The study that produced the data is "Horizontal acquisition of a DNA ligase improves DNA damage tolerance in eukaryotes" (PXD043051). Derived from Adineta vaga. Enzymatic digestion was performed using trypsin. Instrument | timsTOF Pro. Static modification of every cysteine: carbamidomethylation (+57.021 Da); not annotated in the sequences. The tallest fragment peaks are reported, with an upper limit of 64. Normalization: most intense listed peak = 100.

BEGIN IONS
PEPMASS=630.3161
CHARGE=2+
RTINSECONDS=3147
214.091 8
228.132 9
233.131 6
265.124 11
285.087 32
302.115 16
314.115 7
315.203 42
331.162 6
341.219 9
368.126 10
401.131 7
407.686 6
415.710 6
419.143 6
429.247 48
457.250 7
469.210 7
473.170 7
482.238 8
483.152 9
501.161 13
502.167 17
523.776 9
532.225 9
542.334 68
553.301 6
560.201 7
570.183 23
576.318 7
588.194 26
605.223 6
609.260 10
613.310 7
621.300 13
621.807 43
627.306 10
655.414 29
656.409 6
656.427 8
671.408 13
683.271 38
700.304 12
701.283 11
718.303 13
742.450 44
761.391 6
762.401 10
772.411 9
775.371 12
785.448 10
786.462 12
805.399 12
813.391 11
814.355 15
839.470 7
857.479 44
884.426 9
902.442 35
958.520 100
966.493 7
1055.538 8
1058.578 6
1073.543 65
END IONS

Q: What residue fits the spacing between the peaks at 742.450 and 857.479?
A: Taking the difference yields 115.029, in agreement with aspartate (D), residue mass 115.027.

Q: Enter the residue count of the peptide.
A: 11 residues long.

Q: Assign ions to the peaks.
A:
y_3	315.20
y_4	429.25
y_5	542.33
y_6	655.41
y_7	742.45
y_8	857.48
y_9	958.52
y_10	1073.54
b_2	302.12
b_5	605.22
b_6	718.30
y_8-H2O	839.47
y_10-H2O	1055.54
b_6-H2O	700.30
b_7-H2O	813.39
parent-NH3 2+	621.81
IIN internal	341.22
DTDS internal	419.14

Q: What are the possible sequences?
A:
#1 WDTDSIINPAK (high)

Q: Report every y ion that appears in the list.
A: y3, y4, y5, y6, y7, y8, y9 and y10.

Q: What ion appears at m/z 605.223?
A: m/z: 605.223 | Ion: b_5 | Description: the first 5 residues (WDTDS), charge 1+

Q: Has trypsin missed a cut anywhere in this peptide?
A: Missed cleavages: none.